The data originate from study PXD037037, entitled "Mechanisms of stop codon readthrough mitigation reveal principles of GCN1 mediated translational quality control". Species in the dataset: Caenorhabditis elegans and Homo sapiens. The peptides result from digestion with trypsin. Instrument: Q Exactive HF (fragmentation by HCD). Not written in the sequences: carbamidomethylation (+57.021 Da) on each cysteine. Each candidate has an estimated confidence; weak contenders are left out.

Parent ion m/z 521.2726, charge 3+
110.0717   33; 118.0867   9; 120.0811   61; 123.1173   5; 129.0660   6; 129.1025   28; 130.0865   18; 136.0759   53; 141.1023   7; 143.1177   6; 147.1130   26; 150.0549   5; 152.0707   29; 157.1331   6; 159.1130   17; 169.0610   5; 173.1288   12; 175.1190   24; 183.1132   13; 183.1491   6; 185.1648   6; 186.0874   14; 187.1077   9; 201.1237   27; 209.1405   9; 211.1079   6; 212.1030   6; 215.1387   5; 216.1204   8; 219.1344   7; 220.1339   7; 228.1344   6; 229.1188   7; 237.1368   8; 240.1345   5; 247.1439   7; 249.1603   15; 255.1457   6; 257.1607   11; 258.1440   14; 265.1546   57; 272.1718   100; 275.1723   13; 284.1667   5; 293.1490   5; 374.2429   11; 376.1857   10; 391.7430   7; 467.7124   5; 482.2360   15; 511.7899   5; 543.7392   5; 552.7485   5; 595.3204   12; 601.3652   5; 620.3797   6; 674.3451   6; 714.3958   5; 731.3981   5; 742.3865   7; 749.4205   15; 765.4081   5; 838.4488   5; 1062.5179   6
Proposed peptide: EVDRIFQSSIDPR
Confidence: probable
Elemental formula: C67H108N20O23
Calculated monoisotopic mass: 1560.7896 Da
Backbone bonds with an ion: 5 of 12
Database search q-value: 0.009
Protein match: Mitotic chromosome and X-chromosome-associated protein mix-1 (mix-1, Q09591)
Position in protein: 195-207
Organism: Caenorhabditis elegans
Interpreted peaks:
110.0717   33 n/a; 118.0867   9 n/a; 120.0811   61 imm. F; 123.1173   5 n/a; 129.0660   6 n/a; 129.1025   28 n/a; 130.0865   18 n/a; 136.0759   53 n/a; 141.1023   7 n/a; 143.1177   6 n/a; 147.1130   26 n/a; 150.0549   5 n/a; 152.0707   29 n/a; 157.1331   6 n/a; 159.1130   17 n/a; 169.0610   5 n/a; 173.1288   12 n/a; 175.1190   24 y(1)+; 183.1132   13 n/a; 183.1491   6 n/a; 185.1648   6 n/a; 186.0874   14 n/a; 187.1077   9 n/a; 201.1237   27 a(2)+; 209.1405   9 n/a; 211.1079   6 b(2)-H2O+; 212.1030   6 n/a; 215.1387   5 n/a; 216.1204   8 n/a; 219.1344   7 n/a; 220.1339   7 n/a; 228.1344   6 n/a; 229.1188   7 b(2)+; 237.1368   8 n/a; 240.1345   5 n/a; 247.1439   7 n/a; 249.1603   15 n/a; 255.1457   6 y(2)-NH3+; 257.1607   11 n/a; 258.1440   14 n/a; 265.1546   57 n/a; 272.1718   100 y(2)+; 275.1723   13 n/a; 284.1667   5 n/a; 293.1490   5 n/a; 374.2429   11 n/a; 376.1857   10 n/a; 391.7430   7 n/a; 467.7124   5 n/a; 482.2360   15 b(4)-H2O+; 511.7899   5 n/a; 543.7392   5 n/a; 552.7485   5 n/a; 595.3204   12 b(5)-H2O+; 601.3652   5 n/a; 620.3797   6 n/a; 674.3451   6 y(6)+; 714.3958   5 n/a; 731.3981   5 n/a; 742.3865   7 b(6)-H2O+; 749.4205   15 n/a; 765.4081   5 n/a; 838.4488   5 n/a; 1062.5179   6 b(9)+